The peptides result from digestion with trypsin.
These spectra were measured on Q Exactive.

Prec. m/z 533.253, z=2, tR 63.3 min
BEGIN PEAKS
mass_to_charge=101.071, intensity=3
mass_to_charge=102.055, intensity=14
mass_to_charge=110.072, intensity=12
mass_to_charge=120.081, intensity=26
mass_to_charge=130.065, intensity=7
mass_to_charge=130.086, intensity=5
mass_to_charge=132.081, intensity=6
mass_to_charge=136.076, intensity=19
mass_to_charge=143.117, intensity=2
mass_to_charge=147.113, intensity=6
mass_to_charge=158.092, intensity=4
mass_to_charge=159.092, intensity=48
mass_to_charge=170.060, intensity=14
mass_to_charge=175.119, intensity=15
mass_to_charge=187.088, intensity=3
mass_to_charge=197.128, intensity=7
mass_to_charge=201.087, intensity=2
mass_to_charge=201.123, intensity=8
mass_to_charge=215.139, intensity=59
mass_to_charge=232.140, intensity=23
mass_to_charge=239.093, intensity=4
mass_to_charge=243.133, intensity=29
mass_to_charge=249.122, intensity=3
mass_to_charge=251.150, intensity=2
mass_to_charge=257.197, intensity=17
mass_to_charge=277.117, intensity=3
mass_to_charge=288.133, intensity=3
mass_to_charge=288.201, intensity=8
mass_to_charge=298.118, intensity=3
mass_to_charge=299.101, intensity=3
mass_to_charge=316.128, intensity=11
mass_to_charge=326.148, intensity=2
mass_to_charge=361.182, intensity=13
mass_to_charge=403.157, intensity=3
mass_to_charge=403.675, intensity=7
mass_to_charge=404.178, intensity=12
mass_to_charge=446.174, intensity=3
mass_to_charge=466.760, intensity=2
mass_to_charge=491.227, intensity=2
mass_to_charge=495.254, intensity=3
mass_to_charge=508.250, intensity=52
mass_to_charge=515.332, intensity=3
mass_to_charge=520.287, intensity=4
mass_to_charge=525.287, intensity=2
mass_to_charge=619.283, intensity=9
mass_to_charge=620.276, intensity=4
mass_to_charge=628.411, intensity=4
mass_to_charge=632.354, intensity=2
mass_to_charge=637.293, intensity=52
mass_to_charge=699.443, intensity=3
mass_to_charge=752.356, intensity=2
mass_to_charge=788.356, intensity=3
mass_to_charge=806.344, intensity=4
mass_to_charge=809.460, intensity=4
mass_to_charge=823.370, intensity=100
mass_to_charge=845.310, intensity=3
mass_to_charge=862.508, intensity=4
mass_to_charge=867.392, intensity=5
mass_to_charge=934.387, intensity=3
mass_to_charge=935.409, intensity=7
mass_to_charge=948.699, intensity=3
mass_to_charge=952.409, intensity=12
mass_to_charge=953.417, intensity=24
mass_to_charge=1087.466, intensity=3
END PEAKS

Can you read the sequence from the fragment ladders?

The uncharged mass of the precursor at m/z 533.253 (2+) is 1064.491 Da.

y-ion ladder, read starting at the C-terminus, from H2O plus a proton (19.018):
y1 175.119: +156.101 = R
y2 232.140: +57.021 = G
y3 361.182: +129.042 = E
y4 508.250: +147.068 = F
y5 637.293: +129.043 = E
y6 823.370: +186.077 = W
y7 952.409: +129.039 = E
Gap from the last y ion to MH+: 113.09 = L/I

matched_peptide = LEWEFEGR; calculated_mass = 1064.493 Da. The masses do not tell L from I, so that choice is not read from the ladders.

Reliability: 0.99
Peak assignments: y6 (823.370) | a2 (215.139) | y5 (637.293) | y4 (508.250) | Imm-W (159.092) | b2 (243.133) | Imm-F (120.081) | y2 (232.140) | y1 (175.119) | Imm-E (102.055) | y3 (361.182) | y7 (952.409) | int. EW (316.128) | y5-H2O (619.283) | y6-NH3^2 (403.675) | y1-NH3 (158.092) | y6-NH3 (806.344) | int. EW-CO (288.133) | int. EW-H2O (298.118) | int. EF (277.117) | int. EF-CO (249.122) | y4-NH3 (491.227)